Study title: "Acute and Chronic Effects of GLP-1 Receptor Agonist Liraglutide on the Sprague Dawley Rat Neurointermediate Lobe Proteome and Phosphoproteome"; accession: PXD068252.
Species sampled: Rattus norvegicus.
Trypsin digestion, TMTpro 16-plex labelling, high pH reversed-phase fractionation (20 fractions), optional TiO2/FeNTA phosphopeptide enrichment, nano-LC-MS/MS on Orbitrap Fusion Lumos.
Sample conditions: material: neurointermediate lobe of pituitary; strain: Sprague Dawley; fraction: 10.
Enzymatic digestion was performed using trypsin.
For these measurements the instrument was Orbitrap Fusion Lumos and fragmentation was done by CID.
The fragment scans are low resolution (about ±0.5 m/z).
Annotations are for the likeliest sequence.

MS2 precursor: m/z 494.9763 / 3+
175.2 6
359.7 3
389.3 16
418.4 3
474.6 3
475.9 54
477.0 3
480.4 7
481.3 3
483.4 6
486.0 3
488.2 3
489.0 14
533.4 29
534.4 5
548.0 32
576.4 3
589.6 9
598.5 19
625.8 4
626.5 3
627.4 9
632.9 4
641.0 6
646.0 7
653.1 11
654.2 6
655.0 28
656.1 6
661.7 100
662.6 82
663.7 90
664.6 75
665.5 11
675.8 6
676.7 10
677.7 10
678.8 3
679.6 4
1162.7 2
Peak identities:
175.2	y1
389.3	y3
475.9	y5(2+)
418.4	b1
483.4	b3(2+)
548.0	b4(2+)
598.5	b5(2+)
655.0	b6(2+)
589.6	b5-H2O(2+)
646.0	b6-H2O(2+)
533.4	b2 or y6(2+)
489.0	p-H2O(3+)
ID: (+304.21)-LDK(+304.21)ETLR
Confidence: confident
Formula: C53[13C]14H117N13[15N]4O19
Precursor mass error: +0.5 ppm
Bonds covered: 6 of 6
Measured neutral mass: 1481.907 Da
Order taken from the database: none